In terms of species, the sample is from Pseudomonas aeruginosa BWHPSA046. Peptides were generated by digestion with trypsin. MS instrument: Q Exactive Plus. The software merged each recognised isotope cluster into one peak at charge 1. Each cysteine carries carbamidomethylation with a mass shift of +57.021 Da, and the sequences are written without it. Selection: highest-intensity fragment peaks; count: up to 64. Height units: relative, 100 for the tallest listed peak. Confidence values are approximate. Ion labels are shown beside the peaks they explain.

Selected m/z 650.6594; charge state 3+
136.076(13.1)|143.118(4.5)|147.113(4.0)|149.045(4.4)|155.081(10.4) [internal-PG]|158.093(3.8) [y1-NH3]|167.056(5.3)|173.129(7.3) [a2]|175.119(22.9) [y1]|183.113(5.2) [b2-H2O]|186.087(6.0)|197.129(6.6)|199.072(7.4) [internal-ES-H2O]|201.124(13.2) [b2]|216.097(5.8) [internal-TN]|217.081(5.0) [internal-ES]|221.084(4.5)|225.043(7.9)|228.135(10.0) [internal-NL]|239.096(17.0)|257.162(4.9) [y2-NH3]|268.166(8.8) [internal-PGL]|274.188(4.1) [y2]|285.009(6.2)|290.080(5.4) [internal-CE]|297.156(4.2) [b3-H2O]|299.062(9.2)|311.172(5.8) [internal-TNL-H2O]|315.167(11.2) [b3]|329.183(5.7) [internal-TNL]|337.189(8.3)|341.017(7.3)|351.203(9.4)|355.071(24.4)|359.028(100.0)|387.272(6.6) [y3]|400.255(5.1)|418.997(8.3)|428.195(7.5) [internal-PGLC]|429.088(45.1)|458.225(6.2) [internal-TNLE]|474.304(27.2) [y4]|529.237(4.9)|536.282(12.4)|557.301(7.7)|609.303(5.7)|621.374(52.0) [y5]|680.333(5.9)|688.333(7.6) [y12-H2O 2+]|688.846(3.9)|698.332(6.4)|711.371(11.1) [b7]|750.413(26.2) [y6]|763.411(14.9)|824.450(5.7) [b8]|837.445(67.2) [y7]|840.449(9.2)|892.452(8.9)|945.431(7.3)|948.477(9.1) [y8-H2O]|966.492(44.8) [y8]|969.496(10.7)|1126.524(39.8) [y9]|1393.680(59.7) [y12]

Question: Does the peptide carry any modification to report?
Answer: No, none.

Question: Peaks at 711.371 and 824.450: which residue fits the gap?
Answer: A residue mass of 113.084, that of leucine or isoleucine (L/I), matches the observed gap of 113.079.

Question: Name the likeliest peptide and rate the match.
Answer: VTNLEPGLCESEFSLVR (99%)

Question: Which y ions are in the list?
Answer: y1, y2, y3, y4, y5, y6, y7, y8, y9 and y12.